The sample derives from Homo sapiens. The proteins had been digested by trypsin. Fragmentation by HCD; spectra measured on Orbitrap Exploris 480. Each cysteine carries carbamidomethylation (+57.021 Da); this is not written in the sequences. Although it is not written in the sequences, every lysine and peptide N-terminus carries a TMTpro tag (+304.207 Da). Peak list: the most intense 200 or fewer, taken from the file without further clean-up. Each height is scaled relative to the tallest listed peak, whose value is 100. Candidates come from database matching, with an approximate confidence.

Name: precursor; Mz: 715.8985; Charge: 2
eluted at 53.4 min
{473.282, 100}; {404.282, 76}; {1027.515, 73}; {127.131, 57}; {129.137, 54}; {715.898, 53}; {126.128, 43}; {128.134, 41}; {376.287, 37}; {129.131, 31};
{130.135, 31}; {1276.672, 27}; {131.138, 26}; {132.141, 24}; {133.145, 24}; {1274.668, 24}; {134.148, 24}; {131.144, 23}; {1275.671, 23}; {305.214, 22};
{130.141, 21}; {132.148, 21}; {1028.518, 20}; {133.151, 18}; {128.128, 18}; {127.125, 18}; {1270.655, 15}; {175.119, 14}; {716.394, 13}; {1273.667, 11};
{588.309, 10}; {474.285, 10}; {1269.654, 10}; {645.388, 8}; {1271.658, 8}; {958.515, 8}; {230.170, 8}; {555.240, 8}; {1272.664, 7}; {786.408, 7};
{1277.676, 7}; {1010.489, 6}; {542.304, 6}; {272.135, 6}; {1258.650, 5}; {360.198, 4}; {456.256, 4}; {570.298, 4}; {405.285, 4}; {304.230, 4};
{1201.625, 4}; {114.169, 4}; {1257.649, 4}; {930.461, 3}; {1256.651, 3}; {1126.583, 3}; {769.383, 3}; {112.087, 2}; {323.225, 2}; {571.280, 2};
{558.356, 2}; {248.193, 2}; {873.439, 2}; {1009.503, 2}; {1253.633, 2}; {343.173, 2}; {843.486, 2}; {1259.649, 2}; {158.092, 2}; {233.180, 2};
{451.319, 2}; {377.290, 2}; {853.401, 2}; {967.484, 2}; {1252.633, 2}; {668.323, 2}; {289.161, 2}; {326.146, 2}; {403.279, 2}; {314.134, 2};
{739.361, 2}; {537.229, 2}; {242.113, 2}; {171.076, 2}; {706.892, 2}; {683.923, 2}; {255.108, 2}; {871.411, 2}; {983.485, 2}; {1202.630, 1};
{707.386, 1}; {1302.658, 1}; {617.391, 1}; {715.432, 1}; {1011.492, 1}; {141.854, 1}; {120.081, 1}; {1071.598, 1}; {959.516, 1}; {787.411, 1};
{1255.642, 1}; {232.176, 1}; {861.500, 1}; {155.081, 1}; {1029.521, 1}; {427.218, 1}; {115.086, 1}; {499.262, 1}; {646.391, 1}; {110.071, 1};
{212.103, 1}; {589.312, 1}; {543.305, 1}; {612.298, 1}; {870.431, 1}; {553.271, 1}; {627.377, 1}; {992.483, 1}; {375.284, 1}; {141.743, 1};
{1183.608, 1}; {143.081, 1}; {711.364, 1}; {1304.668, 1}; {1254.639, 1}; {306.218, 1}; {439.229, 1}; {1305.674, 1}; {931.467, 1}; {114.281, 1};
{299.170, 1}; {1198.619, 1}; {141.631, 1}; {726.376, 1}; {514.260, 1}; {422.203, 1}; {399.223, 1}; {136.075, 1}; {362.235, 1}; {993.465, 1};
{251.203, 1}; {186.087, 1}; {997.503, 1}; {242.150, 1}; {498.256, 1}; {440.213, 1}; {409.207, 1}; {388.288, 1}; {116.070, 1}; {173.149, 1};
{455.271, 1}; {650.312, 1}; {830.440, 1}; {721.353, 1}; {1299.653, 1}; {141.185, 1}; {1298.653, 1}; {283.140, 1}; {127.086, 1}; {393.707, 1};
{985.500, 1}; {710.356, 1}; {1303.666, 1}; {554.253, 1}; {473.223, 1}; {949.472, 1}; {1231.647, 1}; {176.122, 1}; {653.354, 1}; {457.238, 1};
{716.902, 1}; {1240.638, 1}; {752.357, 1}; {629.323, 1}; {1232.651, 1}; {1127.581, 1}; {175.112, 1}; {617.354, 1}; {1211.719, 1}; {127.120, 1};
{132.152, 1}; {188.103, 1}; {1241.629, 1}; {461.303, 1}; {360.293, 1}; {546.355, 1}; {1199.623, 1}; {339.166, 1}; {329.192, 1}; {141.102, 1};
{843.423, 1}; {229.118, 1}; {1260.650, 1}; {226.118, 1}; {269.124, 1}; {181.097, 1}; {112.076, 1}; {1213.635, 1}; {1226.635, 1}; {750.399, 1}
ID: VPGSPTN[Deamidated]LANR, very strong
PTMs: deamidation on N7; Elemental formula: C55[13C]7H104N16[15N]2O20; Monoisotopic mass: 1429.7850 Da; Error: -1.8 ppm; Explained intensity: 79%; Backbone bonds with an ion: 9 of 10; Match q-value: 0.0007; Protein: Basement membrane-specific heparan sulfate proteoglycan core protein (HSPG2, P98160); Location: 3709-3719; Taxon: Homo sapiens; Precursor neutral mass: 1429.782 Da; Stretches of unproven order: P5-T6
Peak labels:
mz,ion
473.282,y4
404.282,b1
1027.515,y10
127.131,tag reporter
129.137,tag reporter
715.898,prec^2+
126.128,tag reporter
128.134,tag reporter
376.287,a1
129.131,tag reporter
130.135,tag reporter
131.138,tag reporter
132.141,tag reporter
133.145,tag reporter
134.148,tag reporter
131.144,tag reporter
305.214,tag ion
130.141,tag reporter
132.148,tag reporter
1028.518,y10 isotope
133.151,tag reporter
128.128,tag reporter
127.125,tag reporter
175.119,y1
716.394,prec^2+ isotope
588.309,y5
474.285,y4 isotope
645.388,b4
958.515,b7
555.240,int PGSPTN[Deamidated]
786.408,y7
1010.489,y10-17
272.135,y2-17
360.198,y3
456.256,y4-17
405.285,b1 isotope
930.461,y9
769.383,y7-17
112.087,R-17 immonium
571.280,y5-17
558.356,b3
873.439,y8
1009.503,y10-18
343.173,y3-17
843.486,b6
158.092,y1-17
377.290,a1 isotope
289.161,y2
314.134,int PTN[Deamidated]
242.113,int PGS
706.892,prec-18^2+
617.391,a4
1011.492,y10-17 isotope
1071.598,b8
959.516,b7 isotope
787.411,y7 isotope
155.081,int PG
1029.521,y10 2nd isotope
427.218,int PTN[Deamidated]L
646.391,b4 isotope
589.312,y5 isotope
612.298,int PTN[Deamidated]LAN
627.377,b4-18
306.218,tag ion isotope
931.467,y9 isotope
299.170,int LAN
514.260,y10^2+
186.087,int AN
498.256,int PTN[Deamidated]LA
440.213,int PGSPT
455.271,y4-18
127.086,int PG-28
393.707,y7^2+
176.122,y1 isotope
716.902,prec^2+ 2nd isotope
127.120,tag reporter
132.152,tag reporter
339.166,int PGSP
229.118,int N[Deamidated]L